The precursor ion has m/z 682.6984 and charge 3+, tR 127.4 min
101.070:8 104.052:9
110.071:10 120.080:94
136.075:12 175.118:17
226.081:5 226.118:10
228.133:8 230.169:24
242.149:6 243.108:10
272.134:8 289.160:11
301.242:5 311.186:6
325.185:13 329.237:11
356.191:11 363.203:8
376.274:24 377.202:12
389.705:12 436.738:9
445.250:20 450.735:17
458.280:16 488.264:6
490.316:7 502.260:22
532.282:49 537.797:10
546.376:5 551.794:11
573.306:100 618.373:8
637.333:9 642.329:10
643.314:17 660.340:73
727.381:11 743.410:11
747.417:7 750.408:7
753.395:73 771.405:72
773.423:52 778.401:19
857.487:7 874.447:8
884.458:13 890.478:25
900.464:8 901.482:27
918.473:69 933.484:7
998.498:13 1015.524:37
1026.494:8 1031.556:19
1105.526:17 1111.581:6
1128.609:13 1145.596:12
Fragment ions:
| m/z | ion |
|---|---|
| 175.118 | y1 |
| 289.160 | y2 |
| 445.250 | y4 |
| 532.282 | y5 |
| 660.340 | y6 |
| 773.423 | y7 |
| 901.482 | y8 |
| 1015.524 | y9 |
| 1128.609 | y10 |
| 329.237 | b1 |
| 458.280 | b2 |
| 573.306 | b3 |
| 771.405 | b5 |
| 918.473 | b6 |
| 1031.556 | b7 |
| 1145.596 | b8 |
| 272.134 | y2-NH3 |
| 642.329 | y6-H2O |
| 643.314 | y6-NH3 |
| 884.458 | y8-NH3 |
| 998.498 | y9-NH3 |
| 1111.581 | y10-NH3 |
| 753.395 | b5-H2O |
| 900.464 | b6-H2O |
| 301.242 | a1 |
| 743.410 | a5 |
| 890.478 | a6 |
| 228.133 | LN internal |
| 242.149 | QL internal |
| 243.108 | NQ internal |
| 356.191 | LNQ internal |
| 101.070 | immonium Q |
| 120.080 | immonium F |
| 230.169 | whole tag |
Sequence: (tmt)-VEDPTFLNQLQSGVNR, probability 0.99
Mods: a TMT 6/10/11-plex tag on the N-terminus
Elemental formula: C86[13C]4H145N24[15N]O29
Calculated mass: 2045.0745 Da
Precursor mass error: -0.5 ppm
Intensity explained: 75%

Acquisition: Sample source (organism): Felis catus. Sample details: material: kidney cortex. Protease: trypsin. The peptides were measured on Orbitrap Fusion Lumos.